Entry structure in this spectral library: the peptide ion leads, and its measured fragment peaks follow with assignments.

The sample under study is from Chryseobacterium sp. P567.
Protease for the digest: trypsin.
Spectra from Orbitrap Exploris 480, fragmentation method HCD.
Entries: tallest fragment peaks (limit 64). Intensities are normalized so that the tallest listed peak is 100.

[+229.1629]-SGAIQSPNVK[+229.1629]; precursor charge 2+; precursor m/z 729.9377
144.75, 3 / 144.86, 5 / 144.97, 4 / 173.15, 12 / 175.16, 4 /
186.15, 6 / 188.16, 3 / 202.08, 25 / 212.10, 5 = int(PN) / 230.17, 96 = cleaved tag /
289.21, 10 = a1 / 311.17, 3 = int(PNV) / 317.20, 25 = b1 / 344.21, 3 / 374.22, 18 = b2 /
376.28, 72 = y1 / 398.20, 3 = int(SPNV) / 415.25, 4 / 417.27, 24 = a3 / 445.26, 71 = b3 /
475.34, 22 = y2 / 528.33, 4 / 530.31, 3 / 530.35, 16 = a4 / 531.32, 4 /
532.32, 6 / 558.34, 67 = b4 / 572.36, 3 = y3-NH3 / 575.37, 6 / 589.39, 7 = y3 /
619.35, 3 / 658.41, 13 / 686.44, 90 = y4 / 700.38, 14 / 706.93, 2 /
707.43, 3 / 714.93, 8 / 720.93, 30 = p-H2O^2+ / 721.43, 38 = p-NH3^2+ / 721.92, 4 /
745.44, 15 / 755.42, 7 = b6-H2O / 760.44, 14 / 773.45, 70 / 883.52, 4 = y6-H2O /
884.50, 16 = y6-NH3 / 901.53, 46 = y6 / 956.54, 4 = a8 / 984.53, 24 = b8 / 1014.61, 22 = y7 /
1055.60, 12 = a9 / 1083.60, 25 = b9 / 1085.65, 8 = y8 / 1101.61, 9 / 1142.67, 18 = y9 /
1164.70, 2 / 1229.71, 25 / 1273.73, 3 / 1284.72, 4 / 1285.73, 8 /
1286.73, 15 / 1302.74, 58 / 1303.75, 88 / 1304.75, 100
ID confidence: 99%

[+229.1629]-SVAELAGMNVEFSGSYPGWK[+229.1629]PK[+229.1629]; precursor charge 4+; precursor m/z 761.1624
113.07, 6 / 120.08, 18 = immonium F / 136.08, 12 = immonium Y / 161.07, 7 = int(GM-CO) / 186.12, 11 = int(NV-CO) /
189.07, 6 = int(GM) / 202.08, 4 / 214.12, 8 = int(NV) / 229.12, 5 = int(VE) / 230.17, 24 = cleaved tag /
246.09, 10 = int(MN) / 249.12, 4 / 255.11, 10 / 303.11, 10 = int(GMN) / 343.16, 5 = int(NVE) /
365.22, 12 / 368.19, 7 / 374.15, 5 = int(AGMN) / 376.28, 10 = y1 / 400.74, 16 /
415.80, 5 = y3^2+ / 416.27, 6 = b2 / 429.25, 22 / 473.33, 44 = y2 / 487.31, 9 = b3 /
494.77, 4 / 508.84, 4 = y4^2+ / 537.35, 6 = y5^2+ / 539.34, 4 / 585.37, 5 /
585.87, 100 = y6^2+ / 588.35, 3 = a4 / 601.32, 22 / 610.37, 4 / 616.35, 51 = b4 /
667.40, 17 = y7^2+ / 698.42, 10 = int(PGWK[+229.1629]) / 701.44, 4 = a5 / 710.92, 10 = y8^2+ / 729.43, 44 = b5 /
739.43, 37 = y9^2+ / 780.48, 11 / 782.95, 45 = y10^2+ / 800.47, 44 = b6 / 830.58, 9 = y3 /
847.48, 3 = y11-H2O^2+ / 856.48, 43 = y11^2+ / 857.49, 95 = b7 / 879.55, 5 / 884.52, 4 /
911.99, 8 = y12-H2O^2+ / 921.00, 34 = y12^2+ / 960.54, 5 = a8 / 970.53, 7 = y13^2+ / 988.53, 17 = b8 /
1007.61, 3 / 1013.61, 4 / 1016.64, 4 / 1073.69, 5 = y5 / 1102.57, 19 = b9 /
1154.68, 4 / 1170.74, 29 = y6 / 1201.64, 4 = b10 / 1239.64, 3
ID confidence: 99%

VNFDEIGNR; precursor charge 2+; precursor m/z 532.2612
110.06, 4 / 110.07, 2 / 112.09, 4 = immonium R-NH3 / 117.10, 2 / 120.08, 34 = immonium F /
141.10, 3 / 158.09, 6 = y1-NH3 / 169.10, 31 / 172.07, 2 = int(GN) / 175.09, 2 /
175.12, 23 = y1 / 186.12, 15 = a2 / 197.09, 29 = b2-NH3 / 200.14, 3 / 202.08, 10 /
214.12, 56 = b2 / 215.14, 2 / 217.10, 7 / 230.17, 3 / 234.12, 20 = int(NF-CO) /
235.11, 6 = int(FD-CO) / 245.08, 7 = int(DE) / 245.09, 3 / 248.18, 2 / 255.11, 4 /
262.12, 9 = int(NF) / 263.10, 11 = int(FD) / 269.13, 2 / 272.14, 8 = y2-NH3 / 289.16, 5 = y2 /
311.15, 4 / 312.13, 8 / 316.17, 15 / 329.16, 12 = y3-NH3 / 343.09, 2 /
344.16, 4 = b3-NH3 / 346.18, 49 = y3 / 360.12, 5 / 361.19, 2 = b3 / 376.28, 2 /
377.15, 4 = int(NFD) / 387.20, 4 / 392.15, 12 = int(FDE) / 425.21, 3 / 442.24, 9 = y4-NH3 /
459.19, 6 = b4-NH3 / 459.27, 54 = y4 / 489.16, 3 / 506.19, 4 = int(NFDE) / 570.30, 17 = y5-H2O /
571.28, 4 = y5-NH3 / 588.31, 80 = y5 / 685.33, 4 = y6-H2O / 686.31, 5 = y6-NH3 / 703.34, 78 = y6 /
713.32, 2 / 832.39, 3 = y7-H2O / 833.38, 5 = y7-NH3 / 850.40, 100 = y7 / 860.39, 12 /
929.41, 3 / 947.42, 20 = y8-NH3 / 964.45, 43 = y8 / 975.41, 7
ID confidence: 99%